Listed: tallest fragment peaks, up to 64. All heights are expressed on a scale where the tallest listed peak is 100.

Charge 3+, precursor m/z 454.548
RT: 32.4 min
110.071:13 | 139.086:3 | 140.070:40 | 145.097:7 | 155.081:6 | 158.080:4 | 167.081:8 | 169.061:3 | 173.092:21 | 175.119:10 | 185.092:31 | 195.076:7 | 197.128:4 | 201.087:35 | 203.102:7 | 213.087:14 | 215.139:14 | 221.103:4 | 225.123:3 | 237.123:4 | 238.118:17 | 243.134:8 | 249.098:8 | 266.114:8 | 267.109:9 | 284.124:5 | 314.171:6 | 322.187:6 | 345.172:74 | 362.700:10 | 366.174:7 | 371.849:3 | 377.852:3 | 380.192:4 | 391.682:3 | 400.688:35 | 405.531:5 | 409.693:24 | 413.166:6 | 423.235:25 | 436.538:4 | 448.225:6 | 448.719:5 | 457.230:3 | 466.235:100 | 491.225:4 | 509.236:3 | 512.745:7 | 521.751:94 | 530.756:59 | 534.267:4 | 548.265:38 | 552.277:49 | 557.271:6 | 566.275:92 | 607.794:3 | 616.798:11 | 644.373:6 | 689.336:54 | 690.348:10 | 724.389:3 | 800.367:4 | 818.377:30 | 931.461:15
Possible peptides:
1. ETAELEHETFR (confidence 99%)
PTMs: none
Molecular formula: C58H88N16O22
Precursor neutral mass: 1360.622 Da
Order not fixed by the main ion series: none
Fragment matches:
110.071,Imm-H
145.097,internal TA-CO
155.081,internal TA-H2O
173.092,internal TA
175.119,y1
201.087,internal AE
203.102,a2
213.087,b2-H2O
215.139,internal EL-CO
225.123,internal EL-H2O
243.134,internal EL
249.098,internal EH-H2O
267.109,internal EH
284.124,b3-H2O
314.171,internal AEL
322.187,y2
345.172,y5 2+
377.852,y9 3+
380.192,internal LEH
400.688,y6-H2O 2+
409.693,y6 2+
413.166,b4-H2O
423.235,y3
457.230,y7-H2O 2+
466.235,y7 2+
509.236,internal ELEH
521.751,y8-H2O 2+
530.756,y8 2+
534.267,y4-H2O
552.277,y4
557.271,y9-H2O 2+
566.275,y9 2+
607.794,y10-H2O 2+
616.798,y10 2+
689.336,y5
800.367,y6-H2O
818.377,y6
931.461,y7

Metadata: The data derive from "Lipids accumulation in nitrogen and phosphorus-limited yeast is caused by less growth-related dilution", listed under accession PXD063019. Organisms in this study: Yarrowia lipolytica and Rhodotorula toruloides. Recorded for this sample: strain: IFO0880; material: cells; method: label-free data-dependent acquisition, Orbitrap Fusion Lumos. Enzymatic digestion was performed using trypsin. Fragmentation used: HCD.